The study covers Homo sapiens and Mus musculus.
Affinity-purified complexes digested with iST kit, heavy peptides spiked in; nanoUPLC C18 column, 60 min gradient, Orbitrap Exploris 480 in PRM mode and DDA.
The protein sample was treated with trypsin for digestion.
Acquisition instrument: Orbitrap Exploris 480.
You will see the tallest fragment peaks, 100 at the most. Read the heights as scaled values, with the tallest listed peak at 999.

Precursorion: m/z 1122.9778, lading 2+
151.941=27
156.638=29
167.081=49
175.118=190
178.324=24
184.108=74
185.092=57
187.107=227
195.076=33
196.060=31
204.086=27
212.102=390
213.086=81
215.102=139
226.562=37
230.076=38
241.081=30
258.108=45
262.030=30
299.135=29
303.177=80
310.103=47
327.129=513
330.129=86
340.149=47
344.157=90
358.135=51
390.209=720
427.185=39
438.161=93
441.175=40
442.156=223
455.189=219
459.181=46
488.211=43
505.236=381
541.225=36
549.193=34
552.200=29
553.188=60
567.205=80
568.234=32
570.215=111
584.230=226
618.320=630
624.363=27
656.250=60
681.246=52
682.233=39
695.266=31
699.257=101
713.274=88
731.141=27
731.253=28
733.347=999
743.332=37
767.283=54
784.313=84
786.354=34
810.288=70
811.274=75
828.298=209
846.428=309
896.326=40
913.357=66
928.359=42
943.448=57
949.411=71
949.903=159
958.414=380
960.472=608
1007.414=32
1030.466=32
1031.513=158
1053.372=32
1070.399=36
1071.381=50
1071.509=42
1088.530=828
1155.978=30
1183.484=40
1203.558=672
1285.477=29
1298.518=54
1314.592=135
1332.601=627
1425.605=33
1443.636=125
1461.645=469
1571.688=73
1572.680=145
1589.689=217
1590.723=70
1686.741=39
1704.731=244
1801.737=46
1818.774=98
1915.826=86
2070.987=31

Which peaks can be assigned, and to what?
175.118: y1+; 184.108: int(PN-CO); 185.092: int(DP-CO); 187.107: a2+; 212.102: int(PN); 213.086: int(DP); 215.102: b2+; 230.076: int(ND); 258.108: int(QE); 303.177: y2+; 327.129: int(DPN); 330.129: b3+; 358.135: int(NDQ); 390.209: y3+; 427.185: b4+; 442.156: int(DPND); 455.189: int(PNDQ); 488.211: y4-NH3+; 505.236: y4+; 541.225: b5+; 584.230: int(PNDQE); 618.320: y5+; 656.250: b6+; 713.274: int(PNDQEE); 733.347: y6+; 767.283: b7-NH3+; 784.313: b7+; 786.354: y14-H2O++; 846.428: y7+; 896.326: b8-NH3+; 913.357: b8+; 943.448: y8-NH3+; 949.411: y17-H2O++; 949.903: y17-NH3++; 958.414: y17++; 960.472: y8+; 1007.414: y18-NH3++; 1031.513: y9+; 1071.509: y10-NH3+; 1088.530: y10+; 1203.558: y11+; 1285.477: b12+; 1314.592: y12-H2O+; 1332.601: y12+; 1443.636: y13-H2O+; 1461.645: y13+; 1571.688: y14-H2O+; 1572.680: y14-NH3+; 1589.689: y14+; 1704.731: y15+; 1801.737: y16-NH3+; 1818.774: y16+; 1915.826: y17+

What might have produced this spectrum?
DVDPNDQEEDGANIDLDSQR (confident, 99%)

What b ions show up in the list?
b2, b3, b4, b5, b6, b7, b8 and b12.